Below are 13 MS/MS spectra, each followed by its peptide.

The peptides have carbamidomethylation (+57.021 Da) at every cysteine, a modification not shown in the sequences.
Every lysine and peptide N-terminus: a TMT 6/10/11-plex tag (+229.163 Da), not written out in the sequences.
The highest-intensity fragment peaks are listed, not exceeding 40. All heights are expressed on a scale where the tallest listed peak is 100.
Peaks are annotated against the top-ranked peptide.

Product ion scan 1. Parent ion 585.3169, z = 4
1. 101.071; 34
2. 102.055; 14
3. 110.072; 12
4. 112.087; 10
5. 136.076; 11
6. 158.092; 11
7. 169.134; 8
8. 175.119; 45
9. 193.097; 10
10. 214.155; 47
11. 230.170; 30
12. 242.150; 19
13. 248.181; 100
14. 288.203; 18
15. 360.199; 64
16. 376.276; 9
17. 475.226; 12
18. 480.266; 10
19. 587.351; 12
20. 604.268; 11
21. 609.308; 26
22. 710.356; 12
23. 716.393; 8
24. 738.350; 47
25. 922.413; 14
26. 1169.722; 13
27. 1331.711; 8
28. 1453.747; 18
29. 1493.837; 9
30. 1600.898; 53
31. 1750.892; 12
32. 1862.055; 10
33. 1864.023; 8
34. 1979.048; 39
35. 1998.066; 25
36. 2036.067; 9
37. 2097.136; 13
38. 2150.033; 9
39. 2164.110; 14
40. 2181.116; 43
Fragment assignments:
| m/z | ion |
|---|---|
| 175.12 | y1 |
| 360.20 | y3 |
| 475.23 | y4 |
| 604.27 | y5 |
| 1331.71 | y9 |
| 1600.90 | y11 |
| 480.27 | b2 |
| 609.31 | b3 |
| 738.35 | b4 |
| 1493.84 | b8 |
| 1864.02 | b11 |
| 1979.05 | b12 |
| 2036.07 | b13 |
| 2164.11 | b14 |
| 158.09 | y1-NH3 |
| 710.36 | a4 |
| 214.16 | internal QL-CO |
| 242.15 | internal QL |
| 101.07 | Q immonium |
| 102.06 | E immonium |
| 112.09 | R-NH3 immonium |
| 136.08 | Y immonium |
| 230.17 | whole tag |
Hits:
#1 SYEEIRKEQLEDGQR (prob. 99%)
Modifications: only the fixed ones; Intensity explained: 62%

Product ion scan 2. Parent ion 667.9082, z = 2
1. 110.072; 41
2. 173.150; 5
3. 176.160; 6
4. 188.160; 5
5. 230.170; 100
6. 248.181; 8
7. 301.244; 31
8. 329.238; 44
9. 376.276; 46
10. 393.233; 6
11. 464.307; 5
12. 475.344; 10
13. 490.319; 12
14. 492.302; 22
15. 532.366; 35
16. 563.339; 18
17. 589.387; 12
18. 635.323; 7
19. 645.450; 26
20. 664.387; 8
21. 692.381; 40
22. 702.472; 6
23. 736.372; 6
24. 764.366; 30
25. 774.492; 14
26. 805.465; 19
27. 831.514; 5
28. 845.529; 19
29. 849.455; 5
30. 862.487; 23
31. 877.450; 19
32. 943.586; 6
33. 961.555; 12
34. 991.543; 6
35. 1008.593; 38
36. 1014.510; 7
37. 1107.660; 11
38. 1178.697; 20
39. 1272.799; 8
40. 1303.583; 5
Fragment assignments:
| m/z | ion |
|---|---|
| 376.28 | y1 |
| 845.53 | y5 |
| 393.23 | b1 |
| 230.17 | whole tag |
Hits:
#1 YPNLEIK (prob. 90%)
Modifications: only the fixed ones; Intensity explained: 23%; Protein's organism: Staphylococcus aureus

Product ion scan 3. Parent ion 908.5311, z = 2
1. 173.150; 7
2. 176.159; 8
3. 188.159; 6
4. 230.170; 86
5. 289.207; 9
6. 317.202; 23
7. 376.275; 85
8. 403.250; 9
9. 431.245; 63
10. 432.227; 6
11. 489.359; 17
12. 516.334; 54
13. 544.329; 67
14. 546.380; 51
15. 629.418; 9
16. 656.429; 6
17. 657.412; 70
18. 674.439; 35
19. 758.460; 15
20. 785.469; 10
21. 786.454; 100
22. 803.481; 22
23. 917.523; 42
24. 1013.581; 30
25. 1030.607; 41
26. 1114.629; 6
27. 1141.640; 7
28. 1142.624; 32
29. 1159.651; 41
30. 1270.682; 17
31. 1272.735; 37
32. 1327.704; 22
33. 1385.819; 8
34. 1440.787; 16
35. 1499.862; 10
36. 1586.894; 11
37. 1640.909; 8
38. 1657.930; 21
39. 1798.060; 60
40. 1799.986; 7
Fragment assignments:
| m/z | ion |
|---|---|
| 376.28 | y1 |
| 489.36 | y2 |
| 546.38 | y3 |
| 674.44 | y4 |
| 803.48 | y5 |
| 917.52 | y6 |
| 1030.61 | y7 |
| 1159.65 | y8 |
| 1272.74 | y9 |
| 1385.82 | y10 |
| 1499.86 | y11 |
| 317.20 | b1 |
| 431.25 | b2 |
| 544.33 | b3 |
| 657.41 | b4 |
| 786.45 | b5 |
| 1013.58 | b7 |
| 1142.62 | b8 |
| 1270.68 | b9 |
| 1327.70 | b10 |
| 1440.79 | b11 |
| 656.43 | y4-H2O |
| 785.47 | y5-H2O |
| 1141.64 | y8-H2O |
| 289.21 | a1 |
| 403.25 | a2 |
| 516.33 | a3 |
| 629.42 | a4 |
| 758.46 | a5 |
| 1114.63 | a8 |
| 230.17 | whole tag |
Hits:
#1 SNILELNEQGIK (prob. 99%)
Modifications: only the fixed ones; Intensity explained: 88%; Protein's organism: Staphylococcus aureus

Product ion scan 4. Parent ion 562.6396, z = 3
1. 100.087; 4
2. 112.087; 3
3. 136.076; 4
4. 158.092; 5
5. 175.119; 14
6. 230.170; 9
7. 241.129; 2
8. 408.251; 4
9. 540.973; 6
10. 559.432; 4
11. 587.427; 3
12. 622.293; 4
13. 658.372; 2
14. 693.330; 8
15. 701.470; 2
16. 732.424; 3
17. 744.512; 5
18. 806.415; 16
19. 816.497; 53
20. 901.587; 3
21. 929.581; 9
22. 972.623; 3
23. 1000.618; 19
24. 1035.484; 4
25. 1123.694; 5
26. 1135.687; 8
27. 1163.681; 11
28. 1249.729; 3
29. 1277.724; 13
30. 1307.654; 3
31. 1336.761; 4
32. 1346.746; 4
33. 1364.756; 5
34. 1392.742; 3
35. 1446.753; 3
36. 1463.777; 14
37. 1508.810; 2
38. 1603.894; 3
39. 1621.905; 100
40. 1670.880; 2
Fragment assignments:
| m/z | ion |
|---|---|
| 175.12 | y1 |
| 587.43 | b1 |
| 701.47 | b2 |
| 816.50 | b3 |
| 929.58 | b4 |
| 1000.62 | b5 |
| 1163.68 | b6 |
| 1277.72 | b7 |
| 1364.76 | b8 |
| 158.09 | y1-NH3 |
| 622.29 | y5-CH4SO |
| 693.33 | y6-CH4SO |
| 806.42 | y7-CH4SO |
| 1035.48 | y9-CH4SO |
| 1346.75 | b8-H2O |
| 559.43 | a1 |
| 901.59 | a4 |
| 972.62 | a5 |
| 1135.69 | a6 |
| 1249.73 | a7 |
| 1336.76 | a8 |
| 112.09 | R-NH3 immonium |
| 136.08 | Y immonium |
| 230.17 | whole tag |
Hits:
#1 KNDIAYNSM(+15.99)R (prob. 99%)
Modifications: oxidation on M9; Intensity explained: 56%

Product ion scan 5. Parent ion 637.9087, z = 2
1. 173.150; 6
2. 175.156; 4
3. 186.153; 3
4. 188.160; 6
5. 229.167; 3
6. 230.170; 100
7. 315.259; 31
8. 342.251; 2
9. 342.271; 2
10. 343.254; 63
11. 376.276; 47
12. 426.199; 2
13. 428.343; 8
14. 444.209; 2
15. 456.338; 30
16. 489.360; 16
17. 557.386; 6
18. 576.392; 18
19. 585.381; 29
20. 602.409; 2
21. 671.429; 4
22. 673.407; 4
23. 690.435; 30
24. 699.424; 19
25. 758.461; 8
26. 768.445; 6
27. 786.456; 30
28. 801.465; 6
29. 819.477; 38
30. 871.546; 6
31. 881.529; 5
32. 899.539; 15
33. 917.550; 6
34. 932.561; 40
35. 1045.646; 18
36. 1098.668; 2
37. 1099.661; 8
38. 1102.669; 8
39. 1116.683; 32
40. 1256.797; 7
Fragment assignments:
| m/z | ion |
|---|---|
| 376.28 | y1 |
| 489.36 | y2 |
| 576.39 | y3 |
| 690.44 | y4 |
| 819.48 | y5 |
| 932.56 | y6 |
| 343.25 | b1 |
| 456.34 | b2 |
| 585.38 | b3 |
| 699.42 | b4 |
| 786.46 | b5 |
| 899.54 | b6 |
| 673.41 | y4-NH3 |
| 801.47 | y5-H2O |
| 768.45 | b5-H2O |
| 881.53 | b6-H2O |
| 315.26 | a1 |
| 428.34 | a2 |
| 557.39 | a3 |
| 671.43 | a4 |
| 758.46 | a5 |
| 871.55 | a6 |
| 444.21 | internal IENS |
| 230.17 | whole tag |
Hits:
#1 LIENSIK (prob. 99%)
Modifications: only the fixed ones; Intensity explained: 84%; Protein's organism: Staphylococcus aureus

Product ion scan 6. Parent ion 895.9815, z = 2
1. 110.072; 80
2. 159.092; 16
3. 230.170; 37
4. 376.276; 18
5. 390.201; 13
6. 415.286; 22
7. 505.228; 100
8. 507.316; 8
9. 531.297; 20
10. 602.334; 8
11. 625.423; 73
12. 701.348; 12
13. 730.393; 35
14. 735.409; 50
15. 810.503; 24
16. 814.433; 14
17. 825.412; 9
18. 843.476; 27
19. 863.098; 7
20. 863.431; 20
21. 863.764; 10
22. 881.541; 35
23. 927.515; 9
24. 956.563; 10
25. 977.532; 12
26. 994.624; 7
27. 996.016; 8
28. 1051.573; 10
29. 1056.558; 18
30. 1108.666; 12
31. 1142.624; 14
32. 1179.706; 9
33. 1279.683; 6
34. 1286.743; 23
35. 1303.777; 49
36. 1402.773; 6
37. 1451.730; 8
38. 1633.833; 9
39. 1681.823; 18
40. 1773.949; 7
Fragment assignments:
| m/z | ion |
|---|---|
| 376.28 | y1 |
| 507.32 | y2 |
| 735.41 | y4 |
| 977.53 | y6 |
| 1286.74 | y9 |
| 390.20 | b1 |
| 505.23 | b2 |
| 701.35 | b4 |
| 814.43 | b5 |
| 927.52 | b6 |
| 1056.56 | b7 |
| 230.17 | whole tag |
Hits:
#1 CDPVILEPMMK (prob. 99%)
Modifications: only the fixed ones; Intensity explained: 36%

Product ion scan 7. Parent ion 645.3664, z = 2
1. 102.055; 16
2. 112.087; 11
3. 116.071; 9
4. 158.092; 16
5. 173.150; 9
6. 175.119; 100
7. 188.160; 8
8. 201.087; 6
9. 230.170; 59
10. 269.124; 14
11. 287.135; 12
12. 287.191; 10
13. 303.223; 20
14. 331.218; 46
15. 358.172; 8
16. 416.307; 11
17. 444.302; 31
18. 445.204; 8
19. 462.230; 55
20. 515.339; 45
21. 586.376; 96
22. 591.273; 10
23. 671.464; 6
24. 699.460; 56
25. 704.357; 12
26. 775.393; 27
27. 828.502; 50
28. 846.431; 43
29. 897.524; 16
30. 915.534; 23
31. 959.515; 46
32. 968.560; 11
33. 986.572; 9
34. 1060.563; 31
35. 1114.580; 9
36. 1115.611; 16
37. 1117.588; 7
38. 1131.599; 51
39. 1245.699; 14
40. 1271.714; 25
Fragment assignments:
| m/z | ion |
|---|---|
| 175.12 | y1 |
| 462.23 | y4 |
| 591.27 | y5 |
| 704.36 | y6 |
| 775.39 | y7 |
| 846.43 | y8 |
| 959.52 | y9 |
| 331.22 | b1 |
| 444.30 | b2 |
| 515.34 | b3 |
| 586.38 | b4 |
| 699.46 | b5 |
| 828.50 | b6 |
| 915.53 | b7 |
| 986.57 | b8 |
| 1115.61 | b9 |
| 158.09 | y1-NH3 |
| 287.14 | y2-NH3 |
| 358.17 | y3-NH3 |
| 445.20 | y4-NH3 |
| 897.52 | b7-H2O |
| 968.56 | b8-H2O |
| 303.22 | a1 |
| 416.31 | a2 |
| 671.46 | a5 |
| 201.09 | internal AE |
| 102.06 | E immonium |
| 112.09 | R-NH3 immonium |
| 230.17 | whole tag |
Hits:
#1 TLAAIESAER (prob. 99%)
Modifications: only the fixed ones; Intensity explained: 82%

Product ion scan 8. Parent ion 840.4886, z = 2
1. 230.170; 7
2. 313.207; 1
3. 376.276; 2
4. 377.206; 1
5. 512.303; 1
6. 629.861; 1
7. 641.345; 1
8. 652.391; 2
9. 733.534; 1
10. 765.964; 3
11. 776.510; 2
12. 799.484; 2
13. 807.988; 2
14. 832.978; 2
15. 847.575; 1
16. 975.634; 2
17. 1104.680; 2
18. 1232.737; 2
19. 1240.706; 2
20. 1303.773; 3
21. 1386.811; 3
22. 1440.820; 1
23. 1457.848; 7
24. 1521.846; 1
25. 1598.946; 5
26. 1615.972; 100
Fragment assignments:
| m/z | ion |
|---|---|
| 376.28 | y1 |
| 733.53 | y2 |
| 847.58 | y3 |
| 975.63 | y4 |
| 1104.68 | y5 |
| 1232.74 | y6 |
| 1303.77 | y7 |
| 652.39 | y7++ |
| 377.21 | b1 |
| 512.30 | b3-CH4SO |
| 641.35 | b4-CH4SO |
| 1240.71 | b7-CH4SO |
| 230.17 | whole tag |
Hits:
#1 M(+15.99)AQEQNKK (prob. 90%)
Modifications: oxidation on M1; Intensity explained: 17%

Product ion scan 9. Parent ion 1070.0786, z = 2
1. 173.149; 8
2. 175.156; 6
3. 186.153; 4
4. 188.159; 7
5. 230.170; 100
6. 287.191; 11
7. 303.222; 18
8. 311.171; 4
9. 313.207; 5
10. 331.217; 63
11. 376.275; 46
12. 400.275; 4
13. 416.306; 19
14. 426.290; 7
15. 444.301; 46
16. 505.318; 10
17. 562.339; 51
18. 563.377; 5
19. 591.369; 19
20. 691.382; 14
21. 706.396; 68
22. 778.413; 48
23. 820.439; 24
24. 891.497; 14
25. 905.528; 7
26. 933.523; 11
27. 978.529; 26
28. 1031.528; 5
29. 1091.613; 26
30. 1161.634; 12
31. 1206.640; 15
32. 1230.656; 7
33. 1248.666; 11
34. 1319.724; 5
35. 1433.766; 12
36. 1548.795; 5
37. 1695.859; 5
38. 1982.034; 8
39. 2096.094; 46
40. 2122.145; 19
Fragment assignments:
| m/z | ion |
|---|---|
| 376.28 | y1 |
| 505.32 | y2 |
| 562.34 | y3 |
| 691.38 | y4 |
| 778.41 | y5 |
| 891.50 | y6 |
| 978.53 | y7 |
| 1091.61 | y8 |
| 1206.64 | y9 |
| 1319.72 | y10 |
| 1433.77 | y11 |
| 1548.80 | y12 |
| 1695.86 | y13 |
| 331.22 | b1 |
| 444.30 | b2 |
| 591.37 | b3 |
| 706.40 | b4 |
| 820.44 | b5 |
| 933.52 | b6 |
| 1161.63 | b8 |
| 1248.67 | b9 |
| 426.29 | b2-H2O |
| 1031.53 | b7-NH3 |
| 1230.66 | b9-H2O |
| 303.22 | a1 |
| 416.31 | a2 |
| 563.38 | a3 |
| 905.53 | a6 |
| 230.17 | whole tag |
Hits:
#1 TIFDNLDLSISEGEK (prob. 99%)
Modifications: only the fixed ones; Intensity explained: 85%

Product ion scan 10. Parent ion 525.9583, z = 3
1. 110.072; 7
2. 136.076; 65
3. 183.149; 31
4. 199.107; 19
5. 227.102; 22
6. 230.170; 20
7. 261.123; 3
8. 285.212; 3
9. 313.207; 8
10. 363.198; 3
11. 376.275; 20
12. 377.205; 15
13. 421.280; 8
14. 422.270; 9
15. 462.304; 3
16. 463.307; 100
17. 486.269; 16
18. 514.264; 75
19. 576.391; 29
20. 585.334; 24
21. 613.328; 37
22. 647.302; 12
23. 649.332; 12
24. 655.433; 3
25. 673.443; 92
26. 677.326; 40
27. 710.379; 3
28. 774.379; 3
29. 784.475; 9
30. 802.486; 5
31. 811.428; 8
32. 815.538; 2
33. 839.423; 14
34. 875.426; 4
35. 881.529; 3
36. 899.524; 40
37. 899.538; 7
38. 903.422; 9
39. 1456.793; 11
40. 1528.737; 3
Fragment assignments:
| m/z | ion |
|---|---|
| 376.28 | y1 |
| 463.31 | y2 |
| 576.39 | y3 |
| 673.44 | y4 |
| 802.49 | y5 |
| 899.54 | y6 |
| 377.21 | b1 |
| 514.26 | b2 |
| 677.33 | b3 |
| 774.38 | b4 |
| 903.42 | b5 |
| 655.43 | y4-H2O |
| 784.48 | y5-H2O |
| 881.53 | y6-H2O |
| 613.33 | b3-CH4SO |
| 710.38 | b4-CH4SO |
| 839.42 | b5-CH4SO |
| 486.27 | a2 |
| 649.33 | a3 |
| 875.43 | a5 |
| 199.11 | internal PE-CO |
| 227.10 | internal PE |
| 261.12 | internal YP |
| 110.07 | H immonium |
| 136.08 | Y immonium |
| 230.17 | whole tag |
Hits:
#1 M(+15.99)HYPEPISK (prob. 99%)
Modifications: oxidation on M1; Intensity explained: 79%; Protein's organism: Staphylococcus aureus

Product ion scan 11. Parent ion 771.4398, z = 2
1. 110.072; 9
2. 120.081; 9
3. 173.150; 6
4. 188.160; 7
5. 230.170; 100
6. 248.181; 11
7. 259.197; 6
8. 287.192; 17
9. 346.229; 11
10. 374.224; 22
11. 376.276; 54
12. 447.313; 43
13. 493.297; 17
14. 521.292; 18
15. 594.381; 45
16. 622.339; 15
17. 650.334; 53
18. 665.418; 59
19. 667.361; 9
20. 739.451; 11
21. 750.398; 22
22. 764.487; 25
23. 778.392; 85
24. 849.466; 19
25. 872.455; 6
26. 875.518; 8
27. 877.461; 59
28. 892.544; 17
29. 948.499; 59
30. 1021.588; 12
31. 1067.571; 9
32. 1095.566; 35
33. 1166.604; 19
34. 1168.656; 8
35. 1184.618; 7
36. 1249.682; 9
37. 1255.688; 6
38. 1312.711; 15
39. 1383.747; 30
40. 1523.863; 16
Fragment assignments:
| m/z | ion |
|---|---|
| 376.28 | y1 |
| 447.31 | y2 |
| 594.38 | y3 |
| 665.42 | y4 |
| 764.49 | y5 |
| 892.54 | y6 |
| 1021.59 | y7 |
| 1168.66 | y8 |
| 1255.69 | y9 |
| 287.19 | b1 |
| 374.22 | b2 |
| 521.29 | b3 |
| 650.33 | b4 |
| 778.39 | b5 |
| 877.46 | b6 |
| 948.50 | b7 |
| 1095.57 | b8 |
| 1166.60 | b9 |
| 875.52 | y6-NH3 |
| 259.20 | a1 |
| 346.23 | a2 |
| 493.30 | a3 |
| 622.34 | a4 |
| 750.40 | a5 |
| 849.47 | a6 |
| 1067.57 | a8 |
| 120.08 | F immonium |
| 230.17 | whole tag |
Hits:
#1 GSFEQVAFAK (prob. 99%)
Modifications: only the fixed ones; Intensity explained: 86%; Protein's organism: Staphylococcus aureus

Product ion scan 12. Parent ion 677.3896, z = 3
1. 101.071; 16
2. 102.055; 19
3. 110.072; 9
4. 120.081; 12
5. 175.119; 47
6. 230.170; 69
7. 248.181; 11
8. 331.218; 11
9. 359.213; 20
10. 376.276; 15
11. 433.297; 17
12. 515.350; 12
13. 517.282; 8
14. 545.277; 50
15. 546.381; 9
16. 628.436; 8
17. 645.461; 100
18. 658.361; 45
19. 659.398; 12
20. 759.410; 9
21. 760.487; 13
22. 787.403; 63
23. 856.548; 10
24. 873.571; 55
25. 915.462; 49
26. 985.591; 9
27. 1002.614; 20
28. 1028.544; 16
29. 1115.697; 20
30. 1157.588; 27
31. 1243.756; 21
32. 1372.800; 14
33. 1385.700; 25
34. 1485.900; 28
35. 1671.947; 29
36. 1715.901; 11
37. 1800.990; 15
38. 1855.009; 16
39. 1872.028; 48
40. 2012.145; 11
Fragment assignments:
| m/z | ion |
|---|---|
| 175.12 | y1 |
| 645.46 | y3 |
| 760.49 | y4 |
| 873.57 | y5 |
| 1002.61 | y6 |
| 1115.70 | y7 |
| 1243.76 | y8 |
| 1372.80 | y9 |
| 1671.95 | y12 |
| 359.21 | b1 |
| 545.28 | b3 |
| 658.36 | b4 |
| 787.40 | b5 |
| 915.46 | b6 |
| 1028.54 | b7 |
| 1157.59 | b8 |
| 1385.70 | b10 |
| 515.35 | y2-NH3 |
| 628.44 | y3-NH3 |
| 856.55 | y5-NH3 |
| 985.59 | y6-NH3 |
| 331.22 | a1 |
| 517.28 | a3 |
| 759.41 | a5 |
| 101.07 | Q immonium |
| 102.06 | E immonium |
| 230.17 | whole tag |
Hits:
#1 EGEIEQLEIDIKR (prob. 99%)
Modifications: only the fixed ones; Intensity explained: 79%

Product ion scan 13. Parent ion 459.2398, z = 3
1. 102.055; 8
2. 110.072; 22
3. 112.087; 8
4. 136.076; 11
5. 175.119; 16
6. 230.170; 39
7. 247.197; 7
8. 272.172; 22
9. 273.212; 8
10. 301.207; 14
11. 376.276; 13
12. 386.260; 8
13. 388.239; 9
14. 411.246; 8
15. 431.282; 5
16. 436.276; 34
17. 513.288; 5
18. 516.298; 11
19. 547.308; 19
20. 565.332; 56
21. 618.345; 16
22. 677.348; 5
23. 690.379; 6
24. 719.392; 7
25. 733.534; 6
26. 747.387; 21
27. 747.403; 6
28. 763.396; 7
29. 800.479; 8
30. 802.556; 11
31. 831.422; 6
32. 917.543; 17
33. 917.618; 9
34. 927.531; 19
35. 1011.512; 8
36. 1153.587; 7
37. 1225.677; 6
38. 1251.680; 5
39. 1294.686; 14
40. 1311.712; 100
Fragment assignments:
| m/z | ion |
|---|---|
| 175.12 | y1 |
| 272.17 | y2 |
| 565.33 | y4 |
| 301.21 | b1 |
| 411.25 | y3-NH3 |
| 677.35 | y5-NH3 |
| 747.40 | y6-H2O |
| 1011.51 | y8-CH4SO |
| 547.31 | b3-CH4SO |
| 618.35 | b4-CH4SO |
| 747.39 | b5-CH4SO |
| 273.21 | a1 |
| 436.28 | a2 |
| 102.06 | E immonium |
| 110.07 | H immonium |
| 112.09 | R-NH3 immonium |
| 136.08 | Y immonium |
| 230.17 | whole tag |
Hits:
#1 AYM(+15.99)AEHRPR (prob. 98%)
Modifications: oxidation on M3; Intensity explained: 53%

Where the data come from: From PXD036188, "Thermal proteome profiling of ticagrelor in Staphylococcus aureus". Taxon: Staphylococcus aureus. Proteolysis: trypsin. Measured on Q Exactive.